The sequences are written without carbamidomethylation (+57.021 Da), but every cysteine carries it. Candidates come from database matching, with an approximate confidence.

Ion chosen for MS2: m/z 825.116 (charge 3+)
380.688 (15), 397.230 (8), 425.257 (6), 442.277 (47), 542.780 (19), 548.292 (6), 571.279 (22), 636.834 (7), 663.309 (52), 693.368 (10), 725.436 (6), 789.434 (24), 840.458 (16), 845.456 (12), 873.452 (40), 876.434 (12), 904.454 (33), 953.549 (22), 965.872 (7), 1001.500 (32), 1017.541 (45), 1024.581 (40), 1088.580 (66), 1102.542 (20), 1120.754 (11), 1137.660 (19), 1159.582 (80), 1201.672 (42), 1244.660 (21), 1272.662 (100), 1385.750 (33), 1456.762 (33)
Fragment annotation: y4 = 442.277; y7 = 789.434; y8 = 904.454; y9 = 1017.541; y10 = 1088.580; y11 = 1201.672; b5 = 663.309; b6^2+ = 380.688; b7 = 873.452; b8 = 1001.500; b9 = 1102.542; b10 = 1159.582; b11 = 1272.662; b11^2+ = 636.834; b12 = 1385.750; b12^2+ = 693.368; b13 = 1456.762; y4-NH3 = 425.257; y7-CH4SO = 725.436; y8-CH4SO = 840.458; y9-CH4SO = 953.549; y10-CH4SO = 1024.581; y11-CH4SO = 1137.660; b9-H2O^2+ = 542.780; b10-H2O^2+ = 571.279; a7 = 845.456; a11 = 1244.660
ID: [Formyl]-RSVYEPLQTGLIAIDSM[Oxidation]IPIGR (prob. 0.45); or RS[Formyl]VYEPLQTGLIAIDSM[Oxidation]IPIGR (prob. 0.35)
Observed mass: 2472.326 Da

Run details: Derived from Arabidopsis thaliana. Conditions of this sample: material: rosette leaf, StrepTactin affinity eluate. The digestion used trypsin. Instrument = Q Exactive.